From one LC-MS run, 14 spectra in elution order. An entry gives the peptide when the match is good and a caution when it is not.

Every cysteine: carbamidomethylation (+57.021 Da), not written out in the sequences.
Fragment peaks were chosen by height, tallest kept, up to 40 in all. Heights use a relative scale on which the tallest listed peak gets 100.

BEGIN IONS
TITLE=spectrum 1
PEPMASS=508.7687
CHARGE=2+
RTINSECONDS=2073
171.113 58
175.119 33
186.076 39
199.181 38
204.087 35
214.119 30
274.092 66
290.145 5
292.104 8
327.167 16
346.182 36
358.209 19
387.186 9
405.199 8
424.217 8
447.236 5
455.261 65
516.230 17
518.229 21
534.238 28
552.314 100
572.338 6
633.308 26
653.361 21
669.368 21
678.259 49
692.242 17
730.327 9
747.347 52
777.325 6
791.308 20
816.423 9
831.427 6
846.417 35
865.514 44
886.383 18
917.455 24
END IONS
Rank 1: VAVNVEET[Formyl]K (0.85)
Modified residues: formylation on T8
Chemical formula: C43H73N11O17
Precursor mass error: +4.2 ppm
Measured neutral mass: 1015.523 Da
Peak assignments:
- 171.113: b2
- 387.186: y3-H2O
- 405.199: y3
- 516.230: y4-H2O
- 534.238: y4
- 633.308: y5
- 730.327: y6-NH3
- 747.347: y6
- 846.417: y7
- 917.455: y8

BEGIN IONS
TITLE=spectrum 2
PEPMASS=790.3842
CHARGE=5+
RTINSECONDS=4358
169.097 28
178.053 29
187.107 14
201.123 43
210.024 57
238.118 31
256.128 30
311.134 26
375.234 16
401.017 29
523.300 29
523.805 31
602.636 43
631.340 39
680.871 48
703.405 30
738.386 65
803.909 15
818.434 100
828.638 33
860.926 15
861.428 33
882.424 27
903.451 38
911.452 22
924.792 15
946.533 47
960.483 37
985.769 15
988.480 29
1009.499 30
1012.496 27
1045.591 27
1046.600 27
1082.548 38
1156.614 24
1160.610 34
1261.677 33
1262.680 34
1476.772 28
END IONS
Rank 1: GDSPASSTPIYVSHKTDVEGPTNMDVTDVKDNTITVR with an M+1 precursor (0.85)
Modified residues: none
Chemical formula: C166H268N46O63S
Measured neutral mass: 3946.885 Da (M+1 peak)
Peak assignments:
- 169.097: int PA
- 187.107: int VS
- 201.123: int VT
- 238.118: int SPA-H2O
- 256.128: int SPA
- 375.234: y3
- 523.300: y9++
- 523.805: y9++ isotope
- 631.340: y11++
- 680.871: y12++
- 703.405: y6
- 738.386: y13++
- 803.909: y14++
- 818.434: y7
- 860.926: y15++
- 861.428: y15++ isotope
- 911.452: y16++
- 924.792: y25+++
- 946.533: y8
- 988.480: y18++
- 1045.591: y9
- 1046.600: y9 isotope
- 1160.610: y10
- 1261.677: y11
- 1262.680: y11 isotope

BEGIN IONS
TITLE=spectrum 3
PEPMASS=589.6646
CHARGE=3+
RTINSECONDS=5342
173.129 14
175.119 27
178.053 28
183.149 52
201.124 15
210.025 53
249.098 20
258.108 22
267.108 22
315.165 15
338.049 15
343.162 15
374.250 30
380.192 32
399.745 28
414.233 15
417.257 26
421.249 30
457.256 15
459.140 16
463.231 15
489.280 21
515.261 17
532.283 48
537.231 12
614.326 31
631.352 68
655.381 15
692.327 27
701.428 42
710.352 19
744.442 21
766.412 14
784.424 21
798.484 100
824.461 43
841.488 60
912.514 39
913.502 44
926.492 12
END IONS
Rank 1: IGSGLVQEAAPLVDK[Carbamyl]AR (0.90)
Modified residues: carbamylation on K15
Chemical formula: C76H131N23O25
Precursor mass error: +1.9 ppm
Measured neutral mass: 1765.972 Da
Peak assignments:
- 175.119: y1
- 258.108: int QE
- 315.165: b4
- 417.257: y3
- 421.249: y7++
- 515.261: y4-NH3
- 532.283: y4
- 614.326: y5-NH3
- 631.352: y5
- 655.381: b7
- 744.442: y6
- 766.412: b8-H2O
- 784.424: b8
- 824.461: y7-NH3
- 841.488: y7
- 926.492: b10

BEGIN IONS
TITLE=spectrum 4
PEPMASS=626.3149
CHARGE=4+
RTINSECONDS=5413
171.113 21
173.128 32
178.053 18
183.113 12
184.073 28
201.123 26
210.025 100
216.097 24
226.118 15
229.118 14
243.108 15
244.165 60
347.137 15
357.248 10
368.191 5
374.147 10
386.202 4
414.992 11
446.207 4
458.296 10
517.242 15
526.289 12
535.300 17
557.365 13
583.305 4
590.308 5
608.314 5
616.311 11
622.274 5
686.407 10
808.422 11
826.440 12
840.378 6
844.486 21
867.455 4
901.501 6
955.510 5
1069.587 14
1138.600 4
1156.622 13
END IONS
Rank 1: AVSQMVEQMNQVSPQGTEVTLPK with an M+1 precursor (0.95)
Modified residues: none
Chemical formula: C105H177N29O37S2
Measured neutral mass: 2501.230 Da (M+1 peak)
Peak assignments:
- 171.113: b2
- 244.165: y2
- 347.137: int SQM
- 357.248: y3
- 368.191: b4-H2O
- 374.147: int QMN
- 386.202: b4
- 446.207: int VSQM
- 458.296: y4
- 517.242: b5
- 526.289: y10-H2O++
- 535.300: y10++
- 557.365: y5
- 616.311: b6
- 686.407: y6
- 955.510: y9-NH3
- 1069.587: y10
- 1138.600: y11-H2O
- 1156.622: y11

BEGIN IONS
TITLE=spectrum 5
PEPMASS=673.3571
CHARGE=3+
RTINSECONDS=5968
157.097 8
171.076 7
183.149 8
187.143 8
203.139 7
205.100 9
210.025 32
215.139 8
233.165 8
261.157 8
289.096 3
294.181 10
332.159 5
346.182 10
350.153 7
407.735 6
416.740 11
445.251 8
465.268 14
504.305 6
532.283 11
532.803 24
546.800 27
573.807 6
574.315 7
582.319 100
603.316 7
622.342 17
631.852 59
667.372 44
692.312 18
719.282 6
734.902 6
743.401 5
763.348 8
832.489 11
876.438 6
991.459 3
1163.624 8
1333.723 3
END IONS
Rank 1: RLPHLTNPYAVAMTSYAL (0.90)
Modified residues: none
Chemical formula: C92H144N24O25S
Precursor mass error: +2.0 ppm
Measured neutral mass: 2017.049 Da
Peak assignments:
- 187.143: int LT-CO
- 203.139: y2
- 215.139: int LT
- 332.159: int PYA
- 407.735: b7-H2O++
- 416.740: b7++
- 465.268: b8++
- 504.305: b4
- 546.800: b9++
- 573.807: b10-NH3++
- 582.319: b10++
- 631.852: b11++
- 667.372: b12++
- 1163.624: b10
- 1333.723: b12

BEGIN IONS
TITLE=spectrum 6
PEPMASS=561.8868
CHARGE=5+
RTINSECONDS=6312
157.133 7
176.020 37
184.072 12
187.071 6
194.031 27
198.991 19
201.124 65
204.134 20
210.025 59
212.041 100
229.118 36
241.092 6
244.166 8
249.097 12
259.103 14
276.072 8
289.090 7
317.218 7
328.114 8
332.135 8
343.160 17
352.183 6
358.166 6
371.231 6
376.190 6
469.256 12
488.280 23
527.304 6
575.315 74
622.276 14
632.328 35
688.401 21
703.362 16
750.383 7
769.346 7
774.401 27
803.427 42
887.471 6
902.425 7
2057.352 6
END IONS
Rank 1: DINVGFEKIPDDVDAAFAIAAPGHHGK with an M+1 precursor (0.90)
Modified residues: none
Chemical formula: C126H190N34O39
Measured neutral mass: 2804.398 Da (M+1 peak)
Peak assignments:
- 201.124: a2
- 204.134: y2
- 229.118: b2
- 328.114: int PDD
- 343.160: b3
- 352.183: y7++
- 371.231: int EKI
- 632.328: y6
- 703.362: y7
- 774.401: y8

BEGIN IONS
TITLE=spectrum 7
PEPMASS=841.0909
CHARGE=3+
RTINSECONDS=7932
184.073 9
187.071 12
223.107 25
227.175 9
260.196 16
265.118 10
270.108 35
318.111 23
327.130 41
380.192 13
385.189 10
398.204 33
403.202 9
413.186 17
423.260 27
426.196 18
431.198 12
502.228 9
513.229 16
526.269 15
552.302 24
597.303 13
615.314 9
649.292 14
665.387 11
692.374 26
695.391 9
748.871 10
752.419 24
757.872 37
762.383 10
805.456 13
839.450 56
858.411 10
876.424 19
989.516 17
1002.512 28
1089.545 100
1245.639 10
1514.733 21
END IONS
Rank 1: EGMILAFGGLP[Oxidation]GDGVSYSSIEYLK with an M+2 precursor (0.99)
Modified residues: oxidation on P11
Chemical formula: C114H175N25O37S
Measured neutral mass: 2520.251 Da (M+2 peak)
Peak assignments:
- 187.071: b2
- 227.175: int IL
- 260.196: y2
- 318.111: b3
- 403.202: a4
- 413.186: b4-H2O
- 423.260: y3
- 431.198: b4
- 526.269: b5-H2O
- 552.302: y4
- 597.303: b6-H2O
- 615.314: b6
- 665.387: y5
- 752.419: y6
- 762.383: b7
- 839.450: y7
- 858.411: b9-H2O
- 876.424: b9
- 989.516: b10
- 1002.512: y8
- 1089.545: y9
- 1245.639: y11

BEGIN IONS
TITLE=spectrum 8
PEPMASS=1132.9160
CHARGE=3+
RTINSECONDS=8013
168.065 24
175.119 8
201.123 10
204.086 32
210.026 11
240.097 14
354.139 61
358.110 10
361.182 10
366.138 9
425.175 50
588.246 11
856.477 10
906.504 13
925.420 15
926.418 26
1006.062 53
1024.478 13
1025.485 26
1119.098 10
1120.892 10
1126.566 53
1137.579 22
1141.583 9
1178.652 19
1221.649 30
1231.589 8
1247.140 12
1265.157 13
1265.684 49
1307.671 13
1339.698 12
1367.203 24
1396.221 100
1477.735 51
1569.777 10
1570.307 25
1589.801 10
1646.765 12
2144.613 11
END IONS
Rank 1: QQNAYGGFSSTQDTVVALQALALYSTRVYSR with an M+2 precursor (0.50); alternatively Q[Deamidated]QNAYGGFSSTQDTVVALQALALYSTRVYSR with an M+1 precursor (0.05)
The 1 Da shift has two readings: isotope or deamidation.
Measured neutral mass: 3395.726 Da (M+2 peak)
Peak assignments (top candidate):
- 175.119: y1
- 240.097: b2-NH3
- 354.139: b3-NH3
- 425.175: b4-NH3
- 588.246: b5-NH3
- 856.477: y15++
- 1006.062: y18++
- 1119.098: y20-NH3++
- 1126.566: precursor-NH3+++
- 1221.649: y22++
- 1265.157: y23++
- 1367.203: y25++
- 1569.777: y29++

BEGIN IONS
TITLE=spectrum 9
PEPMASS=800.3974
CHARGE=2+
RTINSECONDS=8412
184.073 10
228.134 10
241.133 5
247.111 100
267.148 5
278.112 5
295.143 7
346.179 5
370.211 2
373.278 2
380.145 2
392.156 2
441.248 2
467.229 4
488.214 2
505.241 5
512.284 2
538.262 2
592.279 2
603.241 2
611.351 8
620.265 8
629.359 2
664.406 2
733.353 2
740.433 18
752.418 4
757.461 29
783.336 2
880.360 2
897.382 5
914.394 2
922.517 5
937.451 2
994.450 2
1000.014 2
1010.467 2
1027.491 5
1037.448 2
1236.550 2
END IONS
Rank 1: FFIDNYNIVQVPM (0.90)
Modified residues: none
Chemical formula: C76H110N16O20S
Precursor mass error: -0.0 ppm
Measured neutral mass: 1598.780 Da
Peak assignments:
- 228.134: int NI
- 247.111: y2
- 267.148: a2
- 278.112: int NY
- 295.143: b2
- 346.179: y3
- 392.156: int NYN
- 505.241: b4-H2O
- 620.265: b5-NH3
- 783.336: b6-NH3
- 897.382: b7-NH3
- 914.394: b7
- 1010.467: b8-NH3
- 1027.491: b8

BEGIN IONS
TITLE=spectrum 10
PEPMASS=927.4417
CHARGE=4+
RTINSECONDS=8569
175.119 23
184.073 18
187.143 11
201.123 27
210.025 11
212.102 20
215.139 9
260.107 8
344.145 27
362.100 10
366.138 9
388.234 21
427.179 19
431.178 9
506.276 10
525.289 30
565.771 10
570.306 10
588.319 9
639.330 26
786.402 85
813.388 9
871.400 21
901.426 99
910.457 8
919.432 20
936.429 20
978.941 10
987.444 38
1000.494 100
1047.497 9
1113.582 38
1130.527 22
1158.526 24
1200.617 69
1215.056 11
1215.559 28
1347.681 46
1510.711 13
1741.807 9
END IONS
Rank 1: MKQTVEAMQTILDDLTM[Oxidation]DDYFSIVDFNHNVR with an M+1 precursor (0.50); alternatively MKQTVEAM[Oxidation]QTILDDLTMDDYFSIVDFNHNVR with an M+1 precursor (0.40)
The site of the modification is ambiguous.
Measured neutral mass: 3705.738 Da (M+1 peak)
Peak assignments (top candidate):
- 175.119: y1
- 187.143: int TI-CO
- 201.123: int TV
- 215.139: int TI
- 260.107: int MQ
- 344.145: int LDD
- 388.234: y3
- 525.289: y4
- 565.771: b10-H2O++
- 570.306: b5-H2O
- 588.319: b5
- 639.330: y5
- 786.402: y6
- 813.388: y13++
- 901.426: y7
- 919.432: b8
- 1000.494: y8
- 1047.497: b9
- 1113.582: y9
- 1130.527: b10-H2O
- 1200.617: y10
- 1347.681: y11

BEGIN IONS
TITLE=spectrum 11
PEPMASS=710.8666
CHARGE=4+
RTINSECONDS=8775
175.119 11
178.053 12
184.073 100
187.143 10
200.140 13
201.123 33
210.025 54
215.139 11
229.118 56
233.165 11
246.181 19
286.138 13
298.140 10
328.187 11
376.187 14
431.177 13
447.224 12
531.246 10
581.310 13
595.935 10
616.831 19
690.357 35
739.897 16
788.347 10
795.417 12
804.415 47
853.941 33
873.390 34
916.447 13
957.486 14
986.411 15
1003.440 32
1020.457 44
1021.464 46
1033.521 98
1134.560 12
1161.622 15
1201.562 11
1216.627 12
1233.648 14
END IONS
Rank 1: LTDNSLDNFLVEVFAKGPEEDFIVK with an M+1 precursor (0.99)
Modified residues: none
Chemical formula: C130H199N29O42
Measured neutral mass: 2839.437 Da (M+1 peak)
Peak assignments:
- 187.143: a2
- 200.140: int AK
- 201.123: int SL
- 215.139: b2
- 229.118: int LD
- 246.181: y2
- 328.187: int VEV
- 376.187: int EVF
- 447.224: int EVFA
- 531.246: b5
- 581.310: y10++
- 616.831: y11++
- 690.357: y12++
- 739.897: y13++
- 795.417: y14-H2O++
- 804.415: y14++
- 853.941: y15++
- 873.390: b8
- 1003.440: b9-NH3
- 1020.457: b9
- 1021.464: b9 isotope
- 1033.521: y9
- 1161.622: y10

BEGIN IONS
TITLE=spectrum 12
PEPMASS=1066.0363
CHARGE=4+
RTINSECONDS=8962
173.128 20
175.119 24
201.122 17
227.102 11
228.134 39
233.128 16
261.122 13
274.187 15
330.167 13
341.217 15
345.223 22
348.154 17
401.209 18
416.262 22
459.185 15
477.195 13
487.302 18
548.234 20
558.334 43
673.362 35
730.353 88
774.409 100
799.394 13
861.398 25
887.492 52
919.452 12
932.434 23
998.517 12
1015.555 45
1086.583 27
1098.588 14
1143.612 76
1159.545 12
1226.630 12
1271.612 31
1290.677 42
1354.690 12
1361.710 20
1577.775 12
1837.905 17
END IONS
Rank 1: SLEAVNIWMDKITLDVPMVETLKDNMPELAMPTMPER with an M+3 precursor (0.85); alternatively SLEAVNIWMDKITLDVPMVETLKDN[Deamidated]MPELAMPTMPER with an M+2 precursor (0.05)
The 1 Da shift has two readings: isotope or deamidation.
Modified residues: none
Chemical formula: C186H305N45O58S5
Measured neutral mass: 4260.116 Da (M+3 peak)
Peak assignments (top candidate):
- 173.128: a2
- 175.119: y1
- 201.122: b2
- 330.167: b3
- 401.209: b4
- 730.353: y6
- 861.398: y7
- 932.434: y8
- 1159.545: b10
- 1271.612: y11

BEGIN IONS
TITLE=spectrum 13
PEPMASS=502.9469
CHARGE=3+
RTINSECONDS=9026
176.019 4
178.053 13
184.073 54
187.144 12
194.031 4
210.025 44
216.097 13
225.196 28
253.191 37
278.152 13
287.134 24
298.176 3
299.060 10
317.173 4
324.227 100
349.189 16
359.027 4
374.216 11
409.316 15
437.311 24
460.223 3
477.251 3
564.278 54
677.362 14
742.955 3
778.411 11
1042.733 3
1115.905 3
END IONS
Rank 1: [Delta:H(2)C(2)]-LLALYETISQAMK (0.90)
Modified residues: an acetaldehyde adduct on the N-terminus
Precursor mass error: +1.7 ppm
Measured neutral mass: 1505.819 Da
Peak assignments:
- 216.097: int SQ
- 225.196: a2
- 253.191: b2
- 278.152: y2
- 287.134: int SQA
- 324.227: b3
- 349.189: y3
- 409.316: a4
- 437.311: b4
- 460.223: y4-NH3
- 477.251: y4
- 564.278: y5
- 677.362: y6
- 778.411: y7

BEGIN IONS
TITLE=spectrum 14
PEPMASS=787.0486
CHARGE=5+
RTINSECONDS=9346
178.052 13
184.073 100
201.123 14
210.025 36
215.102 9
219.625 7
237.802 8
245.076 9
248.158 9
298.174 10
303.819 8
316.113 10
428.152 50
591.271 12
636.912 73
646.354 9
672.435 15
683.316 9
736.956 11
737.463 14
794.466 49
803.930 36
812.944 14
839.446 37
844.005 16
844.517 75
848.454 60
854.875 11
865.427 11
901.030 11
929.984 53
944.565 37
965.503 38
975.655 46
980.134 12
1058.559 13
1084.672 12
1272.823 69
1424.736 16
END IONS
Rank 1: SAYSSLKRPYSLAISAYALSLVDEAPSLFLKTLLLK with an M+2 precursor (0.90)
Modified residues: none
Chemical formula: C184H298N42O52
Measured neutral mass: 3930.207 Da (M+2 peak)
Peak assignments:
- 201.123: int SL
- 215.102: int VD
- 245.076: int DE
- 298.174: int PSL
- 316.113: int DEA
- 591.271: b6-H2O
- 636.912: y11++
- 672.435: y12++
- 736.956: y13++
- 737.463: y13++ isotope
- 794.466: y14++
- 803.930: b15-H2O++
- 812.944: b15++
- 839.446: b16-H2O++
- 844.005: y15++
- 848.454: b16++
- 929.984: b17++
- 965.503: b18++
- 975.655: y8
- 1272.823: y11
- 1424.736: b13

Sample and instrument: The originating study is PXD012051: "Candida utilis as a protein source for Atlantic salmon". The sample originates from Salmo salar. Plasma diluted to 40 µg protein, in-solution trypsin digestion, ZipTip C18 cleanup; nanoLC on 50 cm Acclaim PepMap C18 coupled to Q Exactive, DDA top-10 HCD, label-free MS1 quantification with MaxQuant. The digestion used trypsin. MS/MS acquired on Q Exactive.